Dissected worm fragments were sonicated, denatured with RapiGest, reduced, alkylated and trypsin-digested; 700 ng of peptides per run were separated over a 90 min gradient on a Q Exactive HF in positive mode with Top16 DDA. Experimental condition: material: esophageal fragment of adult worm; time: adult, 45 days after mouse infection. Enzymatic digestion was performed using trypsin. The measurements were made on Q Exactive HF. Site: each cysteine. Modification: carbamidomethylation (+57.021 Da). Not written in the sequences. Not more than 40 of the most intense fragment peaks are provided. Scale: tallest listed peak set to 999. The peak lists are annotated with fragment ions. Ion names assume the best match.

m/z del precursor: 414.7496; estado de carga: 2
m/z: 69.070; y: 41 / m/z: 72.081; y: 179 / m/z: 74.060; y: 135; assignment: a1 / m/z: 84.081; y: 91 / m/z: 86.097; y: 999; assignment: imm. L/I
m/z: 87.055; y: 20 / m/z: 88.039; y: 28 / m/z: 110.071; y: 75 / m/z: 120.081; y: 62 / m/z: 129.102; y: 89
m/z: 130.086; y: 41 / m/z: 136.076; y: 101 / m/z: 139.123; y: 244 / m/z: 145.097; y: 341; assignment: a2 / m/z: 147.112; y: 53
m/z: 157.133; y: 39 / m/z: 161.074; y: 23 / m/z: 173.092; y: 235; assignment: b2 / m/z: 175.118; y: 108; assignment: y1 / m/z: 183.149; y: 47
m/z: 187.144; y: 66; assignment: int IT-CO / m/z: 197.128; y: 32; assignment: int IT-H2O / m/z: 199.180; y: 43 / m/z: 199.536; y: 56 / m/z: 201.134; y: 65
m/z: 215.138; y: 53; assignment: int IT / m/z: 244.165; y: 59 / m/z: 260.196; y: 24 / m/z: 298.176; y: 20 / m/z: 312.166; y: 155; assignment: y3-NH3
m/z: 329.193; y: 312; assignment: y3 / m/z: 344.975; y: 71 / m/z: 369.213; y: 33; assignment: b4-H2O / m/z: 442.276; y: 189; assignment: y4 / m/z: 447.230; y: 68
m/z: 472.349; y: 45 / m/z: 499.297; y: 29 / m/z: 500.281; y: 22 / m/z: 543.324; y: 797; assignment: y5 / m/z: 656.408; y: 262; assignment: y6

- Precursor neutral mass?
  From (m/z − 1.00728) × 2 we get 827.485 Da.

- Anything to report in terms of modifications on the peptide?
  No.

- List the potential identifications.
  TAITIPGR (almost certain, 99%)